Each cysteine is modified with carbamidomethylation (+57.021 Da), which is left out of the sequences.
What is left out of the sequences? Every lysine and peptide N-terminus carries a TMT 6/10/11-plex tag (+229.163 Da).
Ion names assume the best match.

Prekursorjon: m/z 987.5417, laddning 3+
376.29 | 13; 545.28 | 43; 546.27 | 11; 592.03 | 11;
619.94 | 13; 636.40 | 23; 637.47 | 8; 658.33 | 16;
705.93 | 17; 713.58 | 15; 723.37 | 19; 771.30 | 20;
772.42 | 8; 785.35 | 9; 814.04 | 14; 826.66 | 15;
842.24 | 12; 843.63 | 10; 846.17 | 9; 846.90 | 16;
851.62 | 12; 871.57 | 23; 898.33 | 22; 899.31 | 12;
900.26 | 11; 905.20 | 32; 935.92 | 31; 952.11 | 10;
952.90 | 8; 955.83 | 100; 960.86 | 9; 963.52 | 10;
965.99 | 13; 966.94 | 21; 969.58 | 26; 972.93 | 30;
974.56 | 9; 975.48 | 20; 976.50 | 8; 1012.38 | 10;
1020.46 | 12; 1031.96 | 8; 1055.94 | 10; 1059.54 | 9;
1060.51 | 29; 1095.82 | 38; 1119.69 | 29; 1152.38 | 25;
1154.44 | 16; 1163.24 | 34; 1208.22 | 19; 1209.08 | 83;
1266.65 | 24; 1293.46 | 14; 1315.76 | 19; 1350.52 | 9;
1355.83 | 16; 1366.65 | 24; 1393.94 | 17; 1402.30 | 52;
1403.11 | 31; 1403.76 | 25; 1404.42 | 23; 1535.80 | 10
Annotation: 376.29 is y(1), 636.40 is y(3), 723.37 is y(4), 851.62 is y(5), 1535.80 is y(12), 846.90 is y(13)++, 975.48 is y(16)++, 1031.96 is y(17)++, 1060.51 is y(18)++, 1095.82 is y(19)++, 1152.38 is y(20)++, 1209.08 is y(21)++, 1266.65 is y(22)++, 1315.76 is y(23)++, 545.28 is b(3), 658.33 is b(4), 771.30 is b(5), 713.58 is b(12)++, 826.66 is b(14)++, 969.58 is b(17)++, 1020.46 is b(18)++, 1055.94 is b(19)++, 1119.69 is b(20)++, 1163.24 is b(21)++, 1293.46 is b(23)++, 546.27 is b(3) iso1, 637.47 is y(3) iso1, 772.42 is b(5) iso1
Top hit: TVDLLAGLGAERPETANTAQSPYK, secure, 99%
Precursor mass error: +0.4 ppm
Explained intensity: 46%
Protein match: Trafficking protein particle complex subunit 10 (TRAPPC10, P48553)
Location: 419-442
Taxon: Homo sapiens
Neutral mass: 2959.603 Da
Residues the ladder does not order: G9-E11, P13-E14, T15-N17, P22-Y23

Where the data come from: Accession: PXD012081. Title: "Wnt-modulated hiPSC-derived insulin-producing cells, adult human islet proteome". The sample comes from Homo sapiens. Sample details: run type: fraction series; material: hiPSC-derived pancreatic endocrine cells and adult pancreatic islets (mixed in TMT pool); extract: basic pH reversed-phase peptide fraction. enzyme=trypsin. Spectra from Orbitrap Fusion, fragmentation method CID. Fragment m/z values are accurate only to about 0.5.